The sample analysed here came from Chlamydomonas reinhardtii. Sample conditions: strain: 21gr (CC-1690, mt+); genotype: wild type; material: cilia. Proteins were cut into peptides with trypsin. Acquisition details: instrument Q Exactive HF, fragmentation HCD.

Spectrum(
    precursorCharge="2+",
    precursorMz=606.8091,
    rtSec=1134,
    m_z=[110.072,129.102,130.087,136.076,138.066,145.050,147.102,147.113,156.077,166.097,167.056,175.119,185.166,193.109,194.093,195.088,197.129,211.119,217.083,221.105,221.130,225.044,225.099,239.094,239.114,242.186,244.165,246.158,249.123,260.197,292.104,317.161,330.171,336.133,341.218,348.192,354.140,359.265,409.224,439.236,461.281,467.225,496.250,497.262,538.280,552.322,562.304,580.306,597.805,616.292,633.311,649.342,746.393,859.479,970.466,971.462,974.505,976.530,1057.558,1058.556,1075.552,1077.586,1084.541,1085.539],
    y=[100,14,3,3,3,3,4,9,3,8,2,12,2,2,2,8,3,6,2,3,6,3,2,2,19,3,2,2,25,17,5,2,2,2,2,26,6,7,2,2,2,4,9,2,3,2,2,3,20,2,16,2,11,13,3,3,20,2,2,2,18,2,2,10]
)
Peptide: HTDLLHSYAR (very strong)
PTMs: none; Elemental formula: C53H81N17O16; Error: -0.9 ppm; Explained intensity: 58%; Residues whose order the peaks leave open: none
Peak annotations: 110.072 imm(H), 136.076 imm(Y), 175.119 y_1, 211.119 a_2, 217.083 int TD, 221.105 b_2-H2O, 225.099 int HS, 239.114 b_2, 246.158 y_2, 317.161 y_5^2+, 336.133 b_3-H2O, 354.140 b_3, 409.224 y_3, 467.225 b_4, 496.250 y_4, 538.280 y_9^2+, 562.304 b_5-H2O, 580.306 b_5, 597.805 prec-H2O^2+, 633.311 y_5, 746.393 y_6, 859.479 y_7, 974.505 y_8, 1075.552 y_9